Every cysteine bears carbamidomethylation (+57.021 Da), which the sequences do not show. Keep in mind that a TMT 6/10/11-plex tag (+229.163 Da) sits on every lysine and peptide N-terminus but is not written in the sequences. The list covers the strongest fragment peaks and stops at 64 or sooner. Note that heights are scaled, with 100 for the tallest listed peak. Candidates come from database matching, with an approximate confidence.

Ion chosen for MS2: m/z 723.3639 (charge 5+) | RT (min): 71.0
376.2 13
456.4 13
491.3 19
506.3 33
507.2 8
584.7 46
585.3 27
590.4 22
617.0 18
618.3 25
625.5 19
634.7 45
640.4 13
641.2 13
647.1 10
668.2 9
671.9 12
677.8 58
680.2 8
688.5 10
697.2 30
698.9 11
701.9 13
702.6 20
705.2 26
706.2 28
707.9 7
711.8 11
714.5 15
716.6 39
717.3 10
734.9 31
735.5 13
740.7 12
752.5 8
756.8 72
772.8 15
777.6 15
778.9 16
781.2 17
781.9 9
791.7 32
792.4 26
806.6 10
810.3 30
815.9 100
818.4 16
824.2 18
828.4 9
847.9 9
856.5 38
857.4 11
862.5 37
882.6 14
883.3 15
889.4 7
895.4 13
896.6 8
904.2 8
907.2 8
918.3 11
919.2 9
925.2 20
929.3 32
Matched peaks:
y1 +K	376.2
y2 +D	491.3
y3 +V	590.4
y4 +D	705.2
y13^2+	856.5
y20^3+	862.5
b2 +YL	506.3
b5 +PPQ	828.4
b14^3+	634.7
b15^3+ +E	677.8
b19^3+	815.9
y22^3+ or b6	929.3
b2 M+1	507.2
Possible identities:
1. YLPPQTVDHINQEHEGDLEPQTHDVDK [99%]
Mods: only the fixed ones
Monoisotopic mass: 3611.7898 Da
Precursor mass error: -1.8 ppm
Bond coverage: 10 of 26
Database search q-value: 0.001
Taxon: Mus musculus

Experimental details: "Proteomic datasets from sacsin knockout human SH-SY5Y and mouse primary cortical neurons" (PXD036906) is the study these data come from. Derived from Mus musculus. The protease here was trypsin. The technique used to fragment the peptides was CID. Low-resolution MS/MS; allow 0.5 m/z on fragment masses.